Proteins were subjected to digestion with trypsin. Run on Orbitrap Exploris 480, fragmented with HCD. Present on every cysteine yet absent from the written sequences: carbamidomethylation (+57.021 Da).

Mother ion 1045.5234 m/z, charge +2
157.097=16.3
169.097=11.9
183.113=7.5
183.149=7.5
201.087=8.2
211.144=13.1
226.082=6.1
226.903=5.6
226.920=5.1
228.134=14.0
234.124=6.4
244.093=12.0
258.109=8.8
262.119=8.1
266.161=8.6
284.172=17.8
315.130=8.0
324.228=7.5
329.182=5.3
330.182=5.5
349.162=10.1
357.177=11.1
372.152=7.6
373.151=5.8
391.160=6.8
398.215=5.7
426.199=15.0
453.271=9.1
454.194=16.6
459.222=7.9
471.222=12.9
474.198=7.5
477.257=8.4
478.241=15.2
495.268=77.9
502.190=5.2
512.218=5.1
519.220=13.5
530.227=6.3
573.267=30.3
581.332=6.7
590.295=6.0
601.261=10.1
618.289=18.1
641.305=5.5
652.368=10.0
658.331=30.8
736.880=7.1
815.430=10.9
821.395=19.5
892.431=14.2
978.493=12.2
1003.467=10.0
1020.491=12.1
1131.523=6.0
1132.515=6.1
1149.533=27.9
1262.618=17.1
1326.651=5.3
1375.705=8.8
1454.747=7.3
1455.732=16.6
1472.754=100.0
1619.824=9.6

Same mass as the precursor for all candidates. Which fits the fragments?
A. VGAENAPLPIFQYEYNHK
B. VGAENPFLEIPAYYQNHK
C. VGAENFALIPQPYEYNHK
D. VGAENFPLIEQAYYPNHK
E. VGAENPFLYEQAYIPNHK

D

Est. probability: 0.99
Annotation: 157.10: b2, 183.15: int(PL-CO), 201.09: int(AE), 211.14: int(PL), 226.08: int(EN-H2O), 228.13: b3, 234.12: int(NF-CO), 244.09: int(EN), 258.11: int(EQ), 262.12: int(NF), 266.16: y2-H2O, 284.17: y2, 315.13: int(AEN), 324.23: int(PLI), 329.18: a4, 349.16: int(PNH), 357.18: b4, 372.15: int(GAEN), 373.15: int(ENF-H2O), 391.16: int(ENF), 398.22: y3, 453.27: int(PLIE), 454.19: b5-NH3, 471.22: b5, 477.26: y4-H2O, 478.24: y4-NH3, 495.27: y4, 581.33: int(PLIEQ), 590.30: a6, 601.26: b6-NH3, 618.29: b6, 641.31: y5-NH3, 652.37: int(PLIEQA), 658.33: y5, 736.88: y12^2, 821.40: y6, 892.43: y7, 1003.47: y8-NH3, 1020.49: y8, 1131.52: y9-H2O, 1132.52: y9-NH3, 1149.53: y9, 1262.62: y10, 1375.71: y11, 1454.75: y12-H2O, 1455.73: y12-NH3, 1472.75: y12, 1619.82: y13